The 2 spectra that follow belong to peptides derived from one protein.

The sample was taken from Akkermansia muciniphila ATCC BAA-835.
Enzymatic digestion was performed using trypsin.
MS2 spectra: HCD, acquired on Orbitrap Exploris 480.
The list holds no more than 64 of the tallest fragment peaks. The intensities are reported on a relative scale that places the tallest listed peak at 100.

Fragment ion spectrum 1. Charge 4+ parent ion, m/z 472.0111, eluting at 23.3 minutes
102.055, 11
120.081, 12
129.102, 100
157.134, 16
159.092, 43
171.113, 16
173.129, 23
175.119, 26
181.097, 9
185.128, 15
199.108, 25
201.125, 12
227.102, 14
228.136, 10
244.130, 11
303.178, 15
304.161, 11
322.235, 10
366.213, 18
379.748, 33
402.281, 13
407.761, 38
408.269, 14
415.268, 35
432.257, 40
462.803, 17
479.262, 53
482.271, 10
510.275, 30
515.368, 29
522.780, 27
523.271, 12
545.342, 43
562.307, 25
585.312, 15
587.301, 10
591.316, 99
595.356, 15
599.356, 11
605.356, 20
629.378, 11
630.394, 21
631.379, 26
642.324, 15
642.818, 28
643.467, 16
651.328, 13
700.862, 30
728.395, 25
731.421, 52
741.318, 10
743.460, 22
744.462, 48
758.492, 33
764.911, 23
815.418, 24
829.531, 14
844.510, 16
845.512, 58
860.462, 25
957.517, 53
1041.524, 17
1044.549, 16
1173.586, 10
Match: ISGVKVQESPEWLKER
How sure: 99%
Lower-ranked matches: none found
Marked peaks:
  102.055 imm(E)
  159.092 imm(W)
  173.129 a2
  175.119 y1
  199.108 int(PE-CO)
  201.125 b2
  227.102 int(PE)
  228.136 int(VQ)
  244.130 int(SGV)
  304.161 y2
  366.213 y5^2+
  432.257 y3
  479.262 y7^2+
  510.275 y12^3+
  522.780 y8^2+
  545.342 y4
  562.307 y14^3+
  587.301 y9^2+
  591.316 y15^3+
  642.324 y10-H2O^2+
  642.818 y10-NH3^2+
  651.328 y10^2+
  700.862 y11^2+
  731.421 y5
  764.911 y12^2+
  860.462 y6
  957.517 y7
  1044.549 y8
  1173.586 y9

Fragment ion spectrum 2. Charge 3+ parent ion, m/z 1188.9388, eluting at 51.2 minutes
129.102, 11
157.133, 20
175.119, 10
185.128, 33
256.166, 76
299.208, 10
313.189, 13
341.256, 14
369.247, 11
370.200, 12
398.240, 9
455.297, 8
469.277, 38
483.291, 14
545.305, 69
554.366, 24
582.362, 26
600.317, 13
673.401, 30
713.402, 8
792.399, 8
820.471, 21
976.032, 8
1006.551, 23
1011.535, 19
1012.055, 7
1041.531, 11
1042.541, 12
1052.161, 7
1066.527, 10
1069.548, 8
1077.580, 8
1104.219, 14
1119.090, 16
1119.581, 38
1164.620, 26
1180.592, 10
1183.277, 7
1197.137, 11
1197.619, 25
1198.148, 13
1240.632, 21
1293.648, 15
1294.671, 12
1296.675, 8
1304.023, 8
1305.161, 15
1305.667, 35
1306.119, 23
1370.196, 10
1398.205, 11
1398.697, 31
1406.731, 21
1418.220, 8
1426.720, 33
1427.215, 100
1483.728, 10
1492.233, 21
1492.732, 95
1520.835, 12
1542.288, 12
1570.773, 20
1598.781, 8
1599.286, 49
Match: ALAIGGVMGGEESGVTDATTDIILESAWFKPSSVR
How sure: 99%
Lower-ranked matches: none found
Marked peaks:
  157.133 a2
  175.119 y1
  185.128 b2
  256.166 b3
  313.189 int(KPS)
  341.256 a4
  369.247 b4
  455.297 a6
  483.291 b6
  545.305 y5
  554.366 a7
  582.362 b7
  673.401 y6
  713.402 b8
  820.471 y7
  1006.551 y8
  1077.580 y9
  1119.090 y20^2+
  1164.620 y10
  1183.277 prec-NH3^3+
  1197.137 y22^2+
  1240.632 y23^2+
  1293.648 y11
  1305.161 y24^2+
  1305.667 y24^2+ M+1
  1398.205 y26^2+
  1398.697 y26^2+ M+1
  1406.731 y12
  1426.720 y27^2+
  1427.215 y27^2+ M+1
  1483.728 y28-NH3^2+
  1492.233 y28^2+
  1598.781 y31^2+

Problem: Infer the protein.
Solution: Phenylalanine--tRNA ligase beta subunit (pheT, B2UP38).

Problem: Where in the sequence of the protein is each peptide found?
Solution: ISGVKVQESPEWLKER (222-237), ALAIGGVMGGEESGVTDATTDIILESAWFKPSSVR (311-345).

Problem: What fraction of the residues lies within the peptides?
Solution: A total of 51 of 839 residues (6%).